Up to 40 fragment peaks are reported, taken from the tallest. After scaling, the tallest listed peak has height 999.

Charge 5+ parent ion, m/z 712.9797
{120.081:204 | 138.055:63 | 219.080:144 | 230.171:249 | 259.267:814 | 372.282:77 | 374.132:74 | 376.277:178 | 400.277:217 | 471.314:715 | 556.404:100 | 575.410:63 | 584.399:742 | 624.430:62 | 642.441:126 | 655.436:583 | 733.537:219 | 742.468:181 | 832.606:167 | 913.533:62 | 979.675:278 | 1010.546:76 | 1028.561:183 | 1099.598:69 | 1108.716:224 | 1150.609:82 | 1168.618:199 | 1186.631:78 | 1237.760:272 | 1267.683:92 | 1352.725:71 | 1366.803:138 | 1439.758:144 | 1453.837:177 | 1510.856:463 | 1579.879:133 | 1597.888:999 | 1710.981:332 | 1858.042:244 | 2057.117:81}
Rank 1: [+229.1629]-GIAIASGNDASVAM[+15.9949]AEFISGSEEEFVK[+229.1629]K[+229.1629] - confident
PTMs: a TMT 6/10/11-plex tag on the N-terminus, oxidation on M14, a TMT 6/10/11-plex tag on K27 and a TMT 6/10/11-plex tag on K28 | Theoretical neutral mass: 3559.8689 Da | Mass error: -1.9 ppm | Intensity explained: 84% | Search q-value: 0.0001 | Source protein: D-alanyl-D-alanine carboxypeptidase DacF (dacF, P38422) | Protein positions: 119-146 | Organism: Bacillus subtilis | Order not fixed by the main ion series: G1-I2, G7-N8, V12-E16
Marked peaks: 120.081: imm(F), 219.080: int AM[+15.9949], 230.171: intact tag, 372.282: a2, 374.132: int SGND, 376.277: y1, 400.277: b2, 471.314: b3, 556.404: a4, 584.399: b4, 655.436: b5, 733.537: y2, 742.468: b6, 832.606: y3, 913.533: b8, 979.675: y4, 1010.546: b9-H2O, 1028.561: b9, 1099.598: b10, 1108.716: y5, 1168.618: b11-H2O, 1186.631: b11, 1237.760: y6, 1267.683: b12-H2O, 1366.803: y7, 1453.837: y8, 1510.856: y9, 1579.879: y10-H2O, 1597.888: y10, 1710.981: y11, 1858.042: y12

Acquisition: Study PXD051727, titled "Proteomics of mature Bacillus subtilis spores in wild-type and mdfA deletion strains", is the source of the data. The sample derives from Bacillus subtilis PY79. Experimental condition: strain: PY79; material: mature spores; extract: high pH reversed-phase peptide fraction; fraction: 4. Proteolysis was carried out with trypsin. Measured on Orbitrap Fusion.